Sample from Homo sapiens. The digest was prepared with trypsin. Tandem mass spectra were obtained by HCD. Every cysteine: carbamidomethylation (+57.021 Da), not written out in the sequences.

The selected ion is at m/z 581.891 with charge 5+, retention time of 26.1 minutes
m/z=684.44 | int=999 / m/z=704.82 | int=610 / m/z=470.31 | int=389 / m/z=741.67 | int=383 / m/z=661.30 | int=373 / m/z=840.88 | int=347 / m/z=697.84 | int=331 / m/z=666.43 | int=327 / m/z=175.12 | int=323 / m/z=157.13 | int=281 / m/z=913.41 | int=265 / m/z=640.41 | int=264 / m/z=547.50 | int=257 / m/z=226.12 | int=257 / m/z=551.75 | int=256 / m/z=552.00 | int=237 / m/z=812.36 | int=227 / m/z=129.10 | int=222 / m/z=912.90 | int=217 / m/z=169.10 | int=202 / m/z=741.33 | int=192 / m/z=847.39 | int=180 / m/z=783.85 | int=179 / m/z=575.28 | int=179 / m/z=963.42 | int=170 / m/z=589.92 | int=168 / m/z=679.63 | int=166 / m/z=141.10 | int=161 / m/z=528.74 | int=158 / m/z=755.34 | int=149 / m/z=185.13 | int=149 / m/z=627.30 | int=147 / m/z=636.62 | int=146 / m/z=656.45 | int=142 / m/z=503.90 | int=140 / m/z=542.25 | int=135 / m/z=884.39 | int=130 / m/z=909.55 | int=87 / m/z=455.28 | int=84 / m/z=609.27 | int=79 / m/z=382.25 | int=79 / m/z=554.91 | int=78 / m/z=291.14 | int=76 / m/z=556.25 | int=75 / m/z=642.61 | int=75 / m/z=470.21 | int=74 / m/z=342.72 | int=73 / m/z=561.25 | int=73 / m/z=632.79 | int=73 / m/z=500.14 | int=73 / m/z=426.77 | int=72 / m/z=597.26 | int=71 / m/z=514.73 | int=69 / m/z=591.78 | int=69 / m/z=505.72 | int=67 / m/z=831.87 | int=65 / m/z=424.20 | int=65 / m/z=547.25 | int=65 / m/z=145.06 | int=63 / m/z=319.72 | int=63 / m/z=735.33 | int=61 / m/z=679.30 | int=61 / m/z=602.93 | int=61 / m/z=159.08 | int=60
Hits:
* RVTLLTPAGATGSGGGTSGDSSKGEDKQDR: firm
Chemical formula: C116H197N39O48
Share of listed intensity explained: 67%
Cleavages seen: 17 of 29
Species: Homo sapiens
Measured neutral mass: 2904.419 Da
Fragment assignments:
m/z 175.12: y(1)
m/z 847.39: y(7)
m/z 424.20: y(7)++
m/z 575.28: y(10)++
m/z 632.79: y(11)++
m/z 661.30: y(12)++
m/z 704.82: y(13)++
m/z 470.21: y(13)+++
m/z 755.34: y(14)++
m/z 503.90: y(14)+++
m/z 783.85: y(15)++
m/z 812.36: y(16)++
m/z 840.88: y(17)++
m/z 884.39: y(18)++
m/z 589.92: y(18)+++
m/z 912.90: y(19)++
m/z 963.42: y(20)++
m/z 642.61: y(20)+++
m/z 741.33: y(24)+++
m/z 470.31: b(4)
m/z 684.44: b(6)
m/z 342.72: b(6)++
m/z 426.77: b(8)++
m/z 909.55: b(9)
m/z 455.28: b(9)++
m/z 831.87: y(17)-H2O++
m/z 666.43: b(6)-H2O
m/z 382.25: b(7)-H2O++
m/z 656.45: a(6)
m/z 141.10: int. PA-CO
m/z 145.06: int. GS
m/z 159.08: int. TG
m/z 169.10: int. PA
m/z 226.12: int. PAG
m/z 741.67: y(24)+++ iso1
m/z 913.41: y(19)++ iso1